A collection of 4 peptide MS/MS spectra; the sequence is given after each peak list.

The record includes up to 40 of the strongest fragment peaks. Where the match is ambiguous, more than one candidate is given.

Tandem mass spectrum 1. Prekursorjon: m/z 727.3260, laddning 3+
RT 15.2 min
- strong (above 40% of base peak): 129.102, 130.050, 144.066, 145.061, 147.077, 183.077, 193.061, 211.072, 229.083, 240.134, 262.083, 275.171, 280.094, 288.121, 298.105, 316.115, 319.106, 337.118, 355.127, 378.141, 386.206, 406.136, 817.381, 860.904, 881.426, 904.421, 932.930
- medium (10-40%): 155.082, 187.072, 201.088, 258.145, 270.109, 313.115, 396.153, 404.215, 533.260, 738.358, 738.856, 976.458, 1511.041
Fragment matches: y1 +Q at 147.077, y2 +K at 275.171, y3 +E at 404.215, y4 +E at 533.260, y12++ at 738.358, y14++ +GT at 817.381, y15++ +S at 860.904, y17++ +GS at 932.930, y18++ +S at 976.458, b2 +[+42.0106]-EG at 229.083, b3 +S at 316.115, y1-NH3 at 130.050, y2-NH3 at 258.145, y3-H2O at 386.206, b2-H2O at 211.072, b3-H2O at 298.105, b4-H2O at 355.127, a1 at 144.066, a2 at 201.088, a3 at 288.121, GS internal at 145.061, GE internal at 187.072, y12++ isotope at 738.856
What it could be:
#1 [+42.0106]-EGSGSSGTGEQKEDQKEEKQ, probability 99%
Share of listed intensity explained: 58%
Source protein: Stress-70 protein, mitochondrial (HSPA9, P38646)
Location: 660-679
Organism: Homo sapiens

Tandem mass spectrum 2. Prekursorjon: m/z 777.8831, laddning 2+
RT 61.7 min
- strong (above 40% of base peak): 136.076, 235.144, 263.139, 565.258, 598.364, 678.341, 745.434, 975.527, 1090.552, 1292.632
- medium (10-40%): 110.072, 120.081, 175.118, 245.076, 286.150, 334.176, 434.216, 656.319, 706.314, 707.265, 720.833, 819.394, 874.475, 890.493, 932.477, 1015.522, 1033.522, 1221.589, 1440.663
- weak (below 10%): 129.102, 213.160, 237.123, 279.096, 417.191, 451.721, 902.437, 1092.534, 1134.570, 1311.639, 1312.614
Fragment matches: y1 +R at 175.118, y6 at 598.364, y7 +F at 745.434, y8 +E at 874.475, y9 +T at 975.527, y10 +D at 1090.552, y11 +M at 1221.589, y12 +A at 1292.632, b2 +YV at 263.139, b3 +A at 334.176, a2 at 235.144, F immonium at 120.081, Y immonium at 136.076
What it could be:
#1 YVAMDTEFPGVVAR, probability 99%
Share of listed intensity explained: 57%
Source protein: CCR4-NOT transcription complex subunit 7 (CNOT7, Q9UIV1)
Location: 36-49
Organism: Homo sapiens

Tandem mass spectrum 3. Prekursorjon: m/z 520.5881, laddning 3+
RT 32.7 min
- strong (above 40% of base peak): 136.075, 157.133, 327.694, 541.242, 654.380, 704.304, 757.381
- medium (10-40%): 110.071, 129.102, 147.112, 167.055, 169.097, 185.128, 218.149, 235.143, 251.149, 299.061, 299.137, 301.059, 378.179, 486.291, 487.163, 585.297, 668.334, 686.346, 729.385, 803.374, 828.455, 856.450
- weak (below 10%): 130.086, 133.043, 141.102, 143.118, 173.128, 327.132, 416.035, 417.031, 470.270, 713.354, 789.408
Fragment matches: y1 +K at 147.112, y2 +A at 218.149, y3 +C[+57.0215] at 378.179, y4 +Y at 541.242, y5 +Y at 704.304, y6 +V at 803.374, b4 at 470.270, b5 +D at 585.297, b6 +T at 686.346, b7 +A at 757.381, b8 +V at 856.450, y1-H2O at 129.102, y1-NH3 at 130.086, b6-H2O at 668.334, a7 at 729.385, a8 at 828.455, YY-CO internal at 299.137, YY internal at 327.132, YYC[+57.0215] internal at 487.163, C(cam) immonium at 133.043, Y immonium at 136.075
What it could be:
#1 LRAEDTAVYYC[+57.0215]AK, probability 99%
Share of listed intensity explained: 56%

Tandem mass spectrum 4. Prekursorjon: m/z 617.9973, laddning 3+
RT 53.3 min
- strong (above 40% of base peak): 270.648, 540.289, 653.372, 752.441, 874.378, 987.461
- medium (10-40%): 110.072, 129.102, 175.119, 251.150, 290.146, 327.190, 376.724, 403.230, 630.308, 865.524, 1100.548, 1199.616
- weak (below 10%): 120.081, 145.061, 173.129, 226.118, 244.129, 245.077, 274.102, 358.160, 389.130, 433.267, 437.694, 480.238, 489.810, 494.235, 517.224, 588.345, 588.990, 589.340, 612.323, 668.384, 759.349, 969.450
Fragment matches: y1 +R at 175.119, y2 +D at 290.146, y3 +L at 403.230, y4 +H at 540.289, y4++ at 270.648, y5 +L at 653.372, y5++ at 327.190, y6 +V at 752.441, y6++ at 376.724, y7 +L at 865.524, y7++ at 433.267, y8++ +I at 489.810, y11++ +IED at 668.384, y15+++ at 588.990, b2 +SG at 145.061, b3 +E at 274.102, b4 +D at 389.130, b5 +K at 517.224, b6 +I at 630.308, b7 +E at 759.349, b8 +D at 874.378, b8++ at 437.694, b9 +I at 987.461, b9++ at 494.235, b10 +L at 1100.548, b11 +V at 1199.616, b9-H2O at 969.450, precursor-NH3+++ at 612.323, DK internal at 244.129, ED internal at 245.077, LH internal at 251.150, IED internal at 358.160, H immonium at 110.072
What it could be:
#1 SGEDKIEDILVLHLDR, probability 99%
Share of listed intensity explained: 92%

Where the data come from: Species sampled: Homo sapiens. Note that fragmentation was by HCD.